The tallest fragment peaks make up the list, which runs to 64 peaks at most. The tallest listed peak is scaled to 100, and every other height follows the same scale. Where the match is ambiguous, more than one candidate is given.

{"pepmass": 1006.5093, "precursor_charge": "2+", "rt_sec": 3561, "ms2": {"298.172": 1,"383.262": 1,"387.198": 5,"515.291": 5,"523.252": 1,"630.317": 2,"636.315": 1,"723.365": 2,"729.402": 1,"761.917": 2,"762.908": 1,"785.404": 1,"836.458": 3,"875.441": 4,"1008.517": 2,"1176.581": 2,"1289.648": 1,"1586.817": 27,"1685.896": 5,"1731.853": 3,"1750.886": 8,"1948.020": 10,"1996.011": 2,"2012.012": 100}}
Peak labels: {"2012.012": "precursor", "1586.817": "y15", "515.291": "y4", "387.198": "y3", "875.441": "y16^2", "1731.853": "y16-18", "836.458": "b7", "723.365": "b6", "630.317": "y5", "523.252": "b4", "636.315": "y12-18^2", "1289.648": "y12", "785.404": "y15-17^2"}
Match: YVYPSLLGSGM[Oxidation]VVDKPDR 0.99
Modified residues: oxidation on M11
Elemental formula: C90H142N22O28S
Explained intensity: 81%
Bonds covered: 8 of 17
From protein: Biotinidase (LOC115173883, A0A674CIU0)

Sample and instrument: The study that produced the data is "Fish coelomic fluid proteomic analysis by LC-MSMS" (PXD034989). The proteins underwent trypsin digestion. Spectra from timsTOF Pro.